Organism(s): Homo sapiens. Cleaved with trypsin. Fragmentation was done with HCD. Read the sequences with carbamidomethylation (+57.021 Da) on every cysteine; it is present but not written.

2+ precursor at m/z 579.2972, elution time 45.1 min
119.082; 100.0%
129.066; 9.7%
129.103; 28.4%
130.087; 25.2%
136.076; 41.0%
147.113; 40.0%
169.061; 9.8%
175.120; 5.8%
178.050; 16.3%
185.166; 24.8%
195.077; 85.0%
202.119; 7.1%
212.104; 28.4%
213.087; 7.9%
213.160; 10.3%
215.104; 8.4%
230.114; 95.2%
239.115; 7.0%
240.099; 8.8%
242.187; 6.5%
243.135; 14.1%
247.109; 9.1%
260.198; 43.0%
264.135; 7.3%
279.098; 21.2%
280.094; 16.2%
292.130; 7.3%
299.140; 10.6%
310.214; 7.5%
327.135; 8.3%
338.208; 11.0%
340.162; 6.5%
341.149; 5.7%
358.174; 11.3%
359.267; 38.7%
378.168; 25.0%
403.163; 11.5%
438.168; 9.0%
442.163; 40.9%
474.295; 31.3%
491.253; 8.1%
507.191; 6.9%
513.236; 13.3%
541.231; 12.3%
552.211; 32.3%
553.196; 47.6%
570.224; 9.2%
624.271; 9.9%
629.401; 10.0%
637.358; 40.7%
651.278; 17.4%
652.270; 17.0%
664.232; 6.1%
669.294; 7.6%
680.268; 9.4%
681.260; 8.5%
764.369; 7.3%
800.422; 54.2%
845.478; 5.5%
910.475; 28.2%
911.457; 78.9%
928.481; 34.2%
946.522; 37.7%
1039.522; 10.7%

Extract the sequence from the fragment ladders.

The precursor ion (m/z 579.2972, charge 2+) has a neutral mass of 1156.580 Da.

In the y series, reading runs from the C-terminus and begins at water plus a proton (19.018):
y1 147.113: +128.095 = K
y2 260.198: +113.085 = L/I
y3 359.267: +99.069 = V
y4 474.295: +115.028 = possibly D
y5 637.358: +163.063 = Y
y6 800.422: +163.064 = Y
y7 928.481: +128.059 = Q
Between the last y ion and the whole peptide (MH+): 229.11 = a gap that fits Q + T (order open)

Here is the b series, read from the N-terminus and starting from a proton (1.007):
b2 230.114: +229.107 = a gap that fits Q + T (order open)
b3 358.174: +128.060 = Q

The steps fix (229.107 Da)QYY(115.028 Da)VLK, where a mass stands for residues that they leave open. L is written for L/I.

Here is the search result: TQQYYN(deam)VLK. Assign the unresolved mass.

The gap of 229.107 is TQ, calculated 229.106.
The gap of 115.028 is N(deam), calculated 115.027.
The whole peptide comes to 1156.576 Da, against 1156.580 measured.

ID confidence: 99%
Peak identities:
230.114	b2
911.457	y7-NH3
800.422	y6
260.198	y2
136.076	imm. Y
442.163	internal YYN(deam)
637.358	y5
147.113	y1
359.267	y3
928.481	y7
474.295	y4
129.103	y1-H2O
212.104	b2-H2O
130.087	y1-NH3
378.168	internal YN(deam)V
185.166	internal VL-CO
279.098	internal YN(deam)
541.231	internal YYN(deam)V
358.174	b3
1039.522	y8-NH3
299.140	internal YY-CO
213.160	internal VL
570.224	internal QYYN(deam)
215.104	internal N(deam)V
327.135	internal YY
491.253	internal YN(deam)VL
213.087	b2-NH3
292.130	internal QY
264.135	internal QY-CO
202.119	a2
340.162	b3-H2O
242.187	y2-H2O
341.149	b3-NH3